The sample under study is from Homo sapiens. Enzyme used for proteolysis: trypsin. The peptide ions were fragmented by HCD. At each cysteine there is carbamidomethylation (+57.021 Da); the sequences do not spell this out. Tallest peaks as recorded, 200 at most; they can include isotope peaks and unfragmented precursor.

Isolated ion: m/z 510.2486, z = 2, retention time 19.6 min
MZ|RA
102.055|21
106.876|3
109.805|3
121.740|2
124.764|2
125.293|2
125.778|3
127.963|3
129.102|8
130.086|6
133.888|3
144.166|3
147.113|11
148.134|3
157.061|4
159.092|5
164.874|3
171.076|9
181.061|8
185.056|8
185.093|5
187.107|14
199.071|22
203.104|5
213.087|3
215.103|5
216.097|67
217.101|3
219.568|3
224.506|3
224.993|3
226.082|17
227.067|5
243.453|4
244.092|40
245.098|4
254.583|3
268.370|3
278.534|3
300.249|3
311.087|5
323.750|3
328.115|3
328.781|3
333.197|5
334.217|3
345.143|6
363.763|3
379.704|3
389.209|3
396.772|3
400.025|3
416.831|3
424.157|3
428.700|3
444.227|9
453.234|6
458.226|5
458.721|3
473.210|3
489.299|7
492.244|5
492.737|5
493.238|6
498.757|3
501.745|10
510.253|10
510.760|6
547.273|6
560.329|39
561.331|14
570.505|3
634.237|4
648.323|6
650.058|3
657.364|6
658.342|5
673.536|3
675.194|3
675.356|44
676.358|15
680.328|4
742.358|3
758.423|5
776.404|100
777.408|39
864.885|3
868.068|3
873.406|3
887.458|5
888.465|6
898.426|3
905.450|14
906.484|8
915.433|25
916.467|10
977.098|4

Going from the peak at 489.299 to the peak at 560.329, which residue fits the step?
The interval measures 71.030 and matches alanine (A), residue mass 71.037.

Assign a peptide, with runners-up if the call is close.
NETDARWK [secure, 99%]

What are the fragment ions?
102.055 [imm(E)], 129.102 [y1-H2O], 130.086 [y1-NH3], 147.113 [y1], 159.092 [imm(W)], 216.097 [a2], 217.101 [a2 13C], 226.082 [b2-H2O], 227.067 [b2-NH3], 244.092 [b2], 245.098 [b2 13C], 328.115 [b3-NH3], 333.197 [y2], 345.143 [b3], 379.704 [y6-H2O++], 444.227 [y7-H2O++], 453.234 [y7++], 489.299 [y3], 501.745 [precursor-NH3++], 510.253 [precursor++], 560.329 [y4], 561.331 [y4 13C], 658.342 [y5-NH3], 675.356 [y5], 676.358 [y5 13C], 776.404 [y6], 777.408 [y6 13C], 905.450 [y7]

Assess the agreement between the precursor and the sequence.
Expected m/z 510.2489; deviation -0.5 ppm.